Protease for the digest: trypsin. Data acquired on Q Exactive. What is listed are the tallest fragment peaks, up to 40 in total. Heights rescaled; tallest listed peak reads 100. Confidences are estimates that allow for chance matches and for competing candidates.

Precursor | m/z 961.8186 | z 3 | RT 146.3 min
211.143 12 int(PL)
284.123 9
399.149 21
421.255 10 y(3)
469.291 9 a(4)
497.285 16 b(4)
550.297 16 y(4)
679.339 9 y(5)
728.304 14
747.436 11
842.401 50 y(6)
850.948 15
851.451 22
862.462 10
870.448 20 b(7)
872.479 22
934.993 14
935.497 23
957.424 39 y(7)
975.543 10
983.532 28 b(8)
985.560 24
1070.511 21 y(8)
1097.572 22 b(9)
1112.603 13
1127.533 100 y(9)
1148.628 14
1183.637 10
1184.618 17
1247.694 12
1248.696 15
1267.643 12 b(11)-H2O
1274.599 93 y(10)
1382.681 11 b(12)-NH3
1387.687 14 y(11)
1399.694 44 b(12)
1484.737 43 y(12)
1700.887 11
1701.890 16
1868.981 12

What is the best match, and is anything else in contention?
VIFHPEFLNSTNPLFGLDYEEFVR
Probability correct: 99%
Close rivals: none
Likely co-fragmented peptide: KGSITSVQAIYVPADDLTDPAPATTFAHLDATTVLSR/4 at m/z 961.50, with y(7) 747.44 | y(8) 862.46 | b(9) 872.48 | y(9) 975.54 | b(10) 985.56 | y(10) 1112.60 | b(11) 1148.63 | y(11) 1183.64 | b(12) 1247.69 | y(16) 1700.89 | y(18) 1868.98